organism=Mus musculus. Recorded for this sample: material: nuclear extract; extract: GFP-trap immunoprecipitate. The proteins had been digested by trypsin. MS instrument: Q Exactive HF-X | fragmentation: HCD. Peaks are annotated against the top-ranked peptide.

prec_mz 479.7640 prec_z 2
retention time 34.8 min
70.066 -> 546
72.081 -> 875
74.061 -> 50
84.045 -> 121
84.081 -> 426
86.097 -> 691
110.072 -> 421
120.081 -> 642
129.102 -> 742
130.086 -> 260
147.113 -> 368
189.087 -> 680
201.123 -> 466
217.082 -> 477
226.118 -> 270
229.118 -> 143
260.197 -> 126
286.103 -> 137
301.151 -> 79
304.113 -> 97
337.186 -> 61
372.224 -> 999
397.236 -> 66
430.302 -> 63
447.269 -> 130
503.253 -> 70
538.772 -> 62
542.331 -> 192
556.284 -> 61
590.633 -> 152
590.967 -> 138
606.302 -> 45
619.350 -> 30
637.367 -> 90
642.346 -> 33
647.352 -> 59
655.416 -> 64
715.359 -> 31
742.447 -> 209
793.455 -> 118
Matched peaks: y(1) +K 147.11, y(3) +PQ 372.22, y(5) +GI 542.33, y(6) +L 655.42, y(7) +S 742.45, b(2) +SE 217.08, b(3) +S 304.11, y(1)-H2O 129.10, y(1)-NH3 130.09, b(3)-H2O 286.10, a(2) 189.09, int SL 201.12, int PQ 226.12, imm P 70.07, imm E-H2O 84.05, imm K-NH3 84.08, imm L/I 86.10
Peptide: SESLGIPQK
Reliability: 0.99
Chemical formula: C41H71N11O15; Calculated monoisotopic mass: 957.5131 Da; Backbone bonds with an ion: 5 of 8; Neutral mass: 957.513 Da